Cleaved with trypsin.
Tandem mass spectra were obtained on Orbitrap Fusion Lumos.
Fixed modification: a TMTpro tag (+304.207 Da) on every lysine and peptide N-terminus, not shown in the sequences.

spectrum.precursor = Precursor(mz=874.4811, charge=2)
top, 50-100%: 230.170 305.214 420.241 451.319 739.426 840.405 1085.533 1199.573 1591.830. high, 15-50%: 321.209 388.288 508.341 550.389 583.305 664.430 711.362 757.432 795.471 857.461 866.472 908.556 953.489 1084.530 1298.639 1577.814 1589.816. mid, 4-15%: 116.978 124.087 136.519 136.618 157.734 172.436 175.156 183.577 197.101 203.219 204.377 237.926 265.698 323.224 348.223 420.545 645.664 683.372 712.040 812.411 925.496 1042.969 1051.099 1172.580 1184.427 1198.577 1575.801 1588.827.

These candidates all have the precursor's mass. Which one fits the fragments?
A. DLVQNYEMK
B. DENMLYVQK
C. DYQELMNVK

Candidate C. Matched fragment ions of the b and y series: 2 for A, 2 for B and 12 for C.

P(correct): 99%
Labelled peaks: [(305.214, "cleaved tag"), (420.241, "b1"), (451.319, "y1"), (550.389, "y2"), (583.305, "b2"), (664.430, "y3"), (683.372, "a3"), (711.362, "b3"), (795.471, "y4"), (812.411, "a4"), (840.405, "b4"), (908.556, "y5"), (925.496, "a5"), (953.489, "b5"), (1084.530, "b6"), (1198.577, "b7")]